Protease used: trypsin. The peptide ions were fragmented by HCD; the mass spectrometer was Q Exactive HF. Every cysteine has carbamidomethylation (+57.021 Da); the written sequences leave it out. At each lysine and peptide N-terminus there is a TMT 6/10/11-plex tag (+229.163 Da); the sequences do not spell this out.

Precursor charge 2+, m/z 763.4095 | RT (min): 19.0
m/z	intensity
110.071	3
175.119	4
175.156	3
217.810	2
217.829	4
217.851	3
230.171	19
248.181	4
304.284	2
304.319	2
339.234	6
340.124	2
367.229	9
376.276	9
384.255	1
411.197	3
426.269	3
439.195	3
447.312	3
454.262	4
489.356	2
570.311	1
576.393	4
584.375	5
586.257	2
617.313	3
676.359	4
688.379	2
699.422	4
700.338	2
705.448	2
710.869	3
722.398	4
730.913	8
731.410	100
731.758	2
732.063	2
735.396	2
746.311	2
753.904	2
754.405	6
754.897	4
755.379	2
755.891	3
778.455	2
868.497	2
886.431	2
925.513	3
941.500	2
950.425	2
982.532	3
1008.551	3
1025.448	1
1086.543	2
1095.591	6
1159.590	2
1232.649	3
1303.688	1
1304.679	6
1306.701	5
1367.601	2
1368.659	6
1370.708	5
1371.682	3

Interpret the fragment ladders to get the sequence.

The precursor appears at m/z 763.4095 with charge 2+; its neutral mass is 1524.804 Da.

Reading from the C-terminal end, the y series starts at water plus a proton (19.018):
y1 376.276: +357.258 = K(+229.16)
y2 489.356: +113.080 = L/I
y3 576.393: +87.037 = S
y5 868.497: +292.104 = possibly E + Y
y6 925.513: +57.016 = G
y8 1159.590: +234.077 = possibly M(+15.99) + S
Last y -> MH+ (whole peptide): 366.22 = H with the terminal +229.16

b fragments, read from the N-terminus, starting with one proton (1.007):
b1 367.229: +366.222 = H with the terminal +229.16
b2 454.262: +87.033 = S
b 950.425: +496.163 = a gap, left open
(MH+ - H2O) less the final b ion: 557.38 = a gap, left open

Across the two ladders, b 454.262 to the complement of y 925.513: 147.04 = M(+15.99)

Result: HSM[Oxidation]G[gap 292.104]SLK, incomplete where a mass is shown. L = Leu or Ile.

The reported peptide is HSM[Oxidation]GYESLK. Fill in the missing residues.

292.104 = YE (calculated 292.106)
The peptide's calculated mass is 1524.801 Da.

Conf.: almost certain
Ions assigned:
  110.071 immonium H
  230.171 whole tag
  339.234 a(1)
  367.229 b(1)
  376.276 y(1)
  411.197 b(5)^2
  426.269 a(2)
  454.262 b(2)
  489.356 y(2)
  576.393 y(3)
  731.410 precursor-64^2
  754.405 precursor-18^2
  754.897 precursor-17^2
  868.497 y(5)
  886.431 b(6)-64
  925.513 y(6)
  950.425 b(6)
  1008.551 y(7)-64
  1086.543 b(8)-64
  1095.591 y(8)-64
  1159.590 y(8)